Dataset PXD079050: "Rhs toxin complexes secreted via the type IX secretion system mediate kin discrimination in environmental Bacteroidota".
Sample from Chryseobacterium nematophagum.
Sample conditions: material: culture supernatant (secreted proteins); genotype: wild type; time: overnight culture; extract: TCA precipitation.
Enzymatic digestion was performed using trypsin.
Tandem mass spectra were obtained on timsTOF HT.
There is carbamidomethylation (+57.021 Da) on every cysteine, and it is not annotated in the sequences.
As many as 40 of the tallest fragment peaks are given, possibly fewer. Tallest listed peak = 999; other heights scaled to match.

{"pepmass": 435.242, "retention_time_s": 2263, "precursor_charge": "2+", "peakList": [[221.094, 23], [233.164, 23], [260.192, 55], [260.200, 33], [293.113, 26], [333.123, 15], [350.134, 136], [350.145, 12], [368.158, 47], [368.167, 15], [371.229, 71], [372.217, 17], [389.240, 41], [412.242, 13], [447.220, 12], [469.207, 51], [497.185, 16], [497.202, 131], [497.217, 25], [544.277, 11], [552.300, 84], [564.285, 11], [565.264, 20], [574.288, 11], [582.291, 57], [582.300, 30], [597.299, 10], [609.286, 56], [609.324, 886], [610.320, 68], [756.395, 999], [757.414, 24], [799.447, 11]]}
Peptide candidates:
1. LFGYEIK	99%
Mods: none | Elemental formula: C43H64N8O11 | Calculated mass: 868.4695 Da | Intensity explained: 83% | Bond coverage: 5 of 6
Ions assigned: 260.200 is y2; 389.240 is y3; 552.300 is y4; 609.324 is y5; 756.395 is y6; 371.229 is y3-H2O; 372.217 is y3-NH3; 233.164 is a2; 221.094 is internal GY; 293.113 is internal YE; 350.134 is internal GYE; 368.158 is internal FGY; 497.202 is internal FGYE